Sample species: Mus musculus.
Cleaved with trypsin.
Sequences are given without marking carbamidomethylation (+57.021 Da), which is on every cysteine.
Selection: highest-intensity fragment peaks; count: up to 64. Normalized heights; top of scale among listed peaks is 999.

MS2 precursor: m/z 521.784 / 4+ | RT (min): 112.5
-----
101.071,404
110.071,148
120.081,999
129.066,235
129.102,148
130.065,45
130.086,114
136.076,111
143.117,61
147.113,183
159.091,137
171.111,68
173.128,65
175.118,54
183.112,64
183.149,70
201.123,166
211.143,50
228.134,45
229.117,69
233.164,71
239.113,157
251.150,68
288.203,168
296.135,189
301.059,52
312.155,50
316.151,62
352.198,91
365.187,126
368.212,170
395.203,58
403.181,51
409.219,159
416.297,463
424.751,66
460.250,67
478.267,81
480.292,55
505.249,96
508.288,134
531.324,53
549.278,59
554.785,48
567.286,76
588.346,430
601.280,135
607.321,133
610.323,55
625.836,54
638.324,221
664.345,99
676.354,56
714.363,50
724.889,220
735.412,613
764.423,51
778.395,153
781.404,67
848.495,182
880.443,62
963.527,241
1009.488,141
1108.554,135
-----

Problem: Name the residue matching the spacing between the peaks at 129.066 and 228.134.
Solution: Taking the difference yields 99.068, in agreement with valine (V), residue mass 99.068.

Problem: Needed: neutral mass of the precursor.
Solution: Using (m/z − 1.00728) × 4, the mass is 2083.107 Da.

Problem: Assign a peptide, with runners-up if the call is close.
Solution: GAVGTHLPTSSLDIFGDLRK, 99%

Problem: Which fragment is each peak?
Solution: 101.071 [a2+] | 110.071 [H immonium] | 120.081 [F immonium] | 129.066 [b2+] | 129.102 [y1-H2O+] | 130.086 [y1-NH3+] | 143.117 [int(AV-CO)] | 147.113 [y1+] | 171.111 [int(AV)] | 173.128 [int(SL-CO)] | 183.112 [int(SL-H2O)] | 183.149 [int(LP-CO)] | 201.123 [int(SL)] | 211.143 [int(LP)] | 228.134 [b3+] | 229.117 [int(LD)] | 239.113 [int(TH)] | 251.150 [int(HL)] | 296.135 [int(GTH)] | 316.151 [int(SLD)] | 352.198 [int(THL)] | 368.212 [y6++] | 395.203 [int(VGTH)] | 403.181 [int(SSLD)] | 409.219 [int(GTHL)] | 416.297 [y3+] | 424.751 [y7++] | 505.249 [b6-H2O+] | 531.324 [y4+] | 588.346 [y5+] | 601.280 [int(PTSSLD)] | 625.836 [y11++] | 724.889 [y13++] | 735.412 [y6+] | 848.495 [y7+] | 963.527 [y8+]

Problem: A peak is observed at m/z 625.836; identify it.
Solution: m/z 625.836 corresponds to y11++, i.e. the last 11 residues (SSLDIFGDLRK), charge 2+.

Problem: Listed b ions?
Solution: b2 and b3.

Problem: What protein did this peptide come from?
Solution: Signal peptidase complex catalytic subunit SEC11C (Sec11c, Q9D8V7), residues 5 to 24.

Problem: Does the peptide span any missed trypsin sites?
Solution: The peptide has 1, after R19.